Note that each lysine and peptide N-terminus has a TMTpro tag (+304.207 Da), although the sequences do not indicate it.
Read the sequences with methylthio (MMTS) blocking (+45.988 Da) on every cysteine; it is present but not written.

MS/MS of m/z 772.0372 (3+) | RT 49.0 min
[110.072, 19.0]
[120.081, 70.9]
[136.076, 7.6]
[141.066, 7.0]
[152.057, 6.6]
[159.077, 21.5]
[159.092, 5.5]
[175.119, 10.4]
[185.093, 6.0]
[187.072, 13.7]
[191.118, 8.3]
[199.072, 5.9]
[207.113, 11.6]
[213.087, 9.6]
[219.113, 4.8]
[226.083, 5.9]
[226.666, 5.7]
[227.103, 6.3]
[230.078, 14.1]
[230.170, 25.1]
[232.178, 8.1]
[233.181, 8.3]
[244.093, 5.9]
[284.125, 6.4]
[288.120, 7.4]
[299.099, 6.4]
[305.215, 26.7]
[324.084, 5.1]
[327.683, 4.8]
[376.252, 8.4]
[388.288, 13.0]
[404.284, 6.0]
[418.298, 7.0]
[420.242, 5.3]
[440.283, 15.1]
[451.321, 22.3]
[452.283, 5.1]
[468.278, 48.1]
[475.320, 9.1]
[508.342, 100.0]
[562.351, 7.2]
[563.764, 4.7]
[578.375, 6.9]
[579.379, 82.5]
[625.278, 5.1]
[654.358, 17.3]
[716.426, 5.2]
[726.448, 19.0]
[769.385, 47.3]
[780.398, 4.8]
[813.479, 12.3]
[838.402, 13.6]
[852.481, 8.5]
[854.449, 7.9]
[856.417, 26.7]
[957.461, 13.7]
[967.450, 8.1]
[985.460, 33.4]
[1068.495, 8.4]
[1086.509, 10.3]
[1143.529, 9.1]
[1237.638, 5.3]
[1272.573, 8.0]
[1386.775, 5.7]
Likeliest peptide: YWDSETGENDSFAGK - 99%
Molecular formula: C90[13C]14H150N20[15N]4O35
Theoretical neutral mass: 2313.1047 Da
Precursor error: -6.4 ppm
Explained intensity: 73%
From protein: WD repeat-containing protein 1 (WDR1, O75083)
Observed mass: 2313.090 Da
Peptide ends: one end was not made by the enzyme
Peaks accounted for: 120.08 immonium F, 136.08 immonium Y, 141.07 internal TG-H2O, 159.08 internal TG, 159.09 immonium W, 187.07 internal GE, 191.12 internal FA-CO, 219.11 internal FA, 226.08 internal EN-H2O, 230.08 internal ND, 244.09 internal EN, 288.12 internal ETG, 305.22 whole tag, 440.28 a1, 451.32 y1, 468.28 b1, 508.34 y2, 562.35 y3-NH3, 579.38 y3, 654.36 b2, 726.45 y4, 769.39 b3, 813.48 y5, 838.40 b4-H2O, 856.42 b4, 957.46 a5, 967.45 b5-H2O, 985.46 b5, 1068.50 b6-H2O, 1086.51 b6, 1143.53 b7, 1272.57 b8

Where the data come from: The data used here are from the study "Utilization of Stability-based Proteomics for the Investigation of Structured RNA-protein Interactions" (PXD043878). The biological material was derived from Homo sapiens. Sample details: strain: LNCaP; material: nuclear lysate. Proteolysis: trypsin. Instrument: Orbitrap Exploris 480, HCD.